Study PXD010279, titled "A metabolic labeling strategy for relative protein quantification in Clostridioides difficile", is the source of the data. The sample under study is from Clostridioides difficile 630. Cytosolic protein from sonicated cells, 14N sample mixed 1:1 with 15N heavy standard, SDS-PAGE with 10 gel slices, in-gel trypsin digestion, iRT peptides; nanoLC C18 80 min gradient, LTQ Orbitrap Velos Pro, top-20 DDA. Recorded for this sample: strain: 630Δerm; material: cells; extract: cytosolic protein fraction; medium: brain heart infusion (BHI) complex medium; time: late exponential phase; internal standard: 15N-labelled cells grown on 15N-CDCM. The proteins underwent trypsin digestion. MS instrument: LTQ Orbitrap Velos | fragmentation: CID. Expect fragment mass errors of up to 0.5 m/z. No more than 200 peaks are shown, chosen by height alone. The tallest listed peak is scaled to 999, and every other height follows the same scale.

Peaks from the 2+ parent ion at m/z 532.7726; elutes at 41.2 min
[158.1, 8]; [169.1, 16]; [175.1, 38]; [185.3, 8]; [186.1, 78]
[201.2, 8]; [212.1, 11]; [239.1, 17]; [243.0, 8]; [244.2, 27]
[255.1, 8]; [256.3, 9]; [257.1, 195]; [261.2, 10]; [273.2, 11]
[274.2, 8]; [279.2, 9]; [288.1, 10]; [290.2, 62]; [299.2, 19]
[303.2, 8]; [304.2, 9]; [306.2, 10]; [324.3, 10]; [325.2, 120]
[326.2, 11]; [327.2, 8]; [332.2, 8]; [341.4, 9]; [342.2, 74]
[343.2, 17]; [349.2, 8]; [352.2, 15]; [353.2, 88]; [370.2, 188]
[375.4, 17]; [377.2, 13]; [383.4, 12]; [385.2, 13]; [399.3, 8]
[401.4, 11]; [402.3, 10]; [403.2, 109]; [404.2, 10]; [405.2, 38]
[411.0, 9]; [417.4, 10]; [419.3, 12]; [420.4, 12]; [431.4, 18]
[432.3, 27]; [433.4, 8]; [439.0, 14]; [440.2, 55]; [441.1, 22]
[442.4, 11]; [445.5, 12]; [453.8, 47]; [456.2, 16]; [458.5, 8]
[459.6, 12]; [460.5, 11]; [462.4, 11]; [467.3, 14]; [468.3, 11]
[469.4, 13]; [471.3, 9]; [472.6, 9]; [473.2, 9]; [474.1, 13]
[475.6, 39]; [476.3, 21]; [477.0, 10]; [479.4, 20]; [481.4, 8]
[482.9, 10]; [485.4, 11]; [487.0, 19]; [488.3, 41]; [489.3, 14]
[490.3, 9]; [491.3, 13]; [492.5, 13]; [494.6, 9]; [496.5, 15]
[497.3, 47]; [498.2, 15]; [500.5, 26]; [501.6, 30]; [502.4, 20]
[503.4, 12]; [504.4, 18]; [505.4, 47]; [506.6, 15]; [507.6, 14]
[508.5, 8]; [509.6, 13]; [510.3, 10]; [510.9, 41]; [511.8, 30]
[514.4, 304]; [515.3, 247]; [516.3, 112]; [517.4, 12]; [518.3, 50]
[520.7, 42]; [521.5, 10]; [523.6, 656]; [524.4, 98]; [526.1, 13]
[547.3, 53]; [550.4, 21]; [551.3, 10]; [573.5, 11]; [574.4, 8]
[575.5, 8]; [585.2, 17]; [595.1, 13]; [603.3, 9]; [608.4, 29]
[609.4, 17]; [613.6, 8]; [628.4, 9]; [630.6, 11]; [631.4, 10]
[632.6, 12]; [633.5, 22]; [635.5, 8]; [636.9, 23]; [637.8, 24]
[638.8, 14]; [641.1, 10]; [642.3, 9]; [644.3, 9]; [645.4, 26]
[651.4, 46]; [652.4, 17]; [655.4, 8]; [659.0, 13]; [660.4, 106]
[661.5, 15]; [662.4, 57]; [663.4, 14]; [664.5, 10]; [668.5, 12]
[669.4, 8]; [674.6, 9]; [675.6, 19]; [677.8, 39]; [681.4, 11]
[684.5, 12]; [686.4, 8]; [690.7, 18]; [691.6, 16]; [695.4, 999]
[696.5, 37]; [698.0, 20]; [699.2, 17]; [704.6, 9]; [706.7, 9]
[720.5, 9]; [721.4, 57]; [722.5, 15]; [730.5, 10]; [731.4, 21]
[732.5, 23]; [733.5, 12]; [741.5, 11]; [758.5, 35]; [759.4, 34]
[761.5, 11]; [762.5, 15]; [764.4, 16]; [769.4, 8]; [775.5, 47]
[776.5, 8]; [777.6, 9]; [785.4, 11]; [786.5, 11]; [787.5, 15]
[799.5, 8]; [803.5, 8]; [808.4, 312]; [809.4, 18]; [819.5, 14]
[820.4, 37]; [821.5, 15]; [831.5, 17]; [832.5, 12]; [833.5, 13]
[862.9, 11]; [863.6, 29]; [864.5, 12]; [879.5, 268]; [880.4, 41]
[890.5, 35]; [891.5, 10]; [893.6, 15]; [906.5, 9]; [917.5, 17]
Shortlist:
  ANALYEIDR | 99%
PTMs: none | Monoisotopic mass: 1063.5298 Da | Precursor mass error: +0.8 ppm | Explained intensity: 49% | Cleavages seen: 7 of 8 | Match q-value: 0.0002 | Protein's organism: Clostridioides difficile | Stretches of unproven order: Y5-E6
Peak annotations: y5 at 695.4; prec-H2O²⁺ at 523.6; y6 at 808.4; y7 at 879.5; b3 at 257.1; b4 at 370.2; y3 at 403.2; b4-NH3 at 353.2; b2 at 186.1; a4 at 342.2; y2 at 290.2; b6 at 662.4; y8²⁺ at 497.3; b7 at 775.5; y7 isotope at 880.4; y1 at 175.1; y5 isotope at 696.5; b8 at 890.5; b7-NH3 at 758.5; b6-NH3 at 645.4; y6 isotope at 809.4; b6 isotope at 663.4; y3 isotope at 404.2; b8 isotope at 891.5; b7 isotope at 776.5